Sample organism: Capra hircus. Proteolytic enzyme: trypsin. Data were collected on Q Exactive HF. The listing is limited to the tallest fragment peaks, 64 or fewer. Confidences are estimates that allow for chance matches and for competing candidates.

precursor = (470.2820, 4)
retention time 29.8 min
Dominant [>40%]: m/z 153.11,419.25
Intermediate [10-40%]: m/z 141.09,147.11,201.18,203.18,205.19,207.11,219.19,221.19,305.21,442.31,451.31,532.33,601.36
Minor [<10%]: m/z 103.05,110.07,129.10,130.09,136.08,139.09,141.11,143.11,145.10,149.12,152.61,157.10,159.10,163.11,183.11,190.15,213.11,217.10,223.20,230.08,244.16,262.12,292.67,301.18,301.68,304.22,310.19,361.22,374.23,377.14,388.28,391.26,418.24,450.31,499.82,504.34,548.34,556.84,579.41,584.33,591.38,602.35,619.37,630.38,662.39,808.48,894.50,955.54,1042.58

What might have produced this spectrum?
[iTRAQ8plex]-NISFNDK[iTRAQ8plex]K[iTRAQ8plex] (99%)

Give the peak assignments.
b1 (419.25), y1 (451.31), b2 (532.33), b3-H2O (601.36), intact tag (305.21), y2++ (442.31), a2 (504.34), b3 (619.37), y4++ (556.84), a1 (391.26), y5++ (630.38), y3++ (499.82), int FND (377.14), a3 (591.38)

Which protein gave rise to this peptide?
Moesin (MSN, A0A452EEE2), residues 336 to 343; number of other genes with the same peptide: 7.